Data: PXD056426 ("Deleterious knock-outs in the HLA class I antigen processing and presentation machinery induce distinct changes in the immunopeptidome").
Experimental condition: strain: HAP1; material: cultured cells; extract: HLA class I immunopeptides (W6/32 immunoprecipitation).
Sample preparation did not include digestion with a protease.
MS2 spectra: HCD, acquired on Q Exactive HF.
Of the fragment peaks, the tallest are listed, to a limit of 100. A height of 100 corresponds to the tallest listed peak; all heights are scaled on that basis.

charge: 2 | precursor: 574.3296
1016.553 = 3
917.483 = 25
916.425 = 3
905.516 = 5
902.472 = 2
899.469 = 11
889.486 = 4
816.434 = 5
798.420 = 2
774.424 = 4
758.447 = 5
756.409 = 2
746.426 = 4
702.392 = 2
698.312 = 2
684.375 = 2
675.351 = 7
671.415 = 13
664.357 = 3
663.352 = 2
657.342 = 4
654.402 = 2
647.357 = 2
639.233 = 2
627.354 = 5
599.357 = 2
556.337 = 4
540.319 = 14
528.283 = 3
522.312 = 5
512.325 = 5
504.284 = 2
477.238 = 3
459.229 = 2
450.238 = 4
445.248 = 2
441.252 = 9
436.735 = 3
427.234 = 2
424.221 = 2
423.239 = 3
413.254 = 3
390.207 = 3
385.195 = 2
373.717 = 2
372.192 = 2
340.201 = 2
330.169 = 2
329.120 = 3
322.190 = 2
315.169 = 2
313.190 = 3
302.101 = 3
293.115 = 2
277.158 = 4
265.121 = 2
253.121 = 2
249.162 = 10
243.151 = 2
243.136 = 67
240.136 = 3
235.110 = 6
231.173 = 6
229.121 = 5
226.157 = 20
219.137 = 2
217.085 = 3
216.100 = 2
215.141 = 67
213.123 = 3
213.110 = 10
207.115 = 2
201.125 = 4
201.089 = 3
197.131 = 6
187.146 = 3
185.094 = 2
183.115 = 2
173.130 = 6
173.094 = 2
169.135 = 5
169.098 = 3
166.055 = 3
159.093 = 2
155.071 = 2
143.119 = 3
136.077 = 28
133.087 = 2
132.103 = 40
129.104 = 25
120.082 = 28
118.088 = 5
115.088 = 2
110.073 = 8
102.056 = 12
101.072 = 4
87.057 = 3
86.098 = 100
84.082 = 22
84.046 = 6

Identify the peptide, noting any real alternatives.
LEFSPKNTVL (0.99)

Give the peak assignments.
84.046 [Imm-E-H2O], 84.082 [Imm-K-NH3], 86.098 [Imm-L/I], 87.057 [Imm-N], 102.056 [Imm-E], 120.082 [Imm-F], 132.103 [y1], 173.130 [int TV-CO], 183.115 [int TV-H2O], 185.094 [int SP], 201.125 [int TV], 207.115 [int FS-CO], 215.141 [a2], 216.100 [int NT], 226.157 [int PK], 231.173 [y2], 235.110 [int FS], 243.136 [b2], 243.151 [int KN], 313.190 [int SPK], 315.169 [int NTV], 340.201 [int PKN], 372.192 [b3-H2O], 390.207 [b3], 427.234 [int SPKN], 441.252 [int PKNT], 450.238 [b8-H2O 2+], 477.238 [b4], 540.319 [int PKNTV], 671.415 [y6], 684.375 [b6-H2O], 702.392 [b6], 758.447 [y7], 798.420 [b7-H2O], 816.434 [b7], 889.486 [a8], 899.469 [b8-H2O], 905.516 [y8], 917.483 [b8], 1016.553 [b9]

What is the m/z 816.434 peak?
Ion b7 is the peak at m/z 816.434: the first 7 residues (LEFSPKN), charge 1+.

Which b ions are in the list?
b2, b3, b4, b6, b7, b8 and b9.

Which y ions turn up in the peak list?
y1, y2, y6, y7 and y8.

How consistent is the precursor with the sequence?
+14.1 ppm, based on a calculated m/z of 574.3215.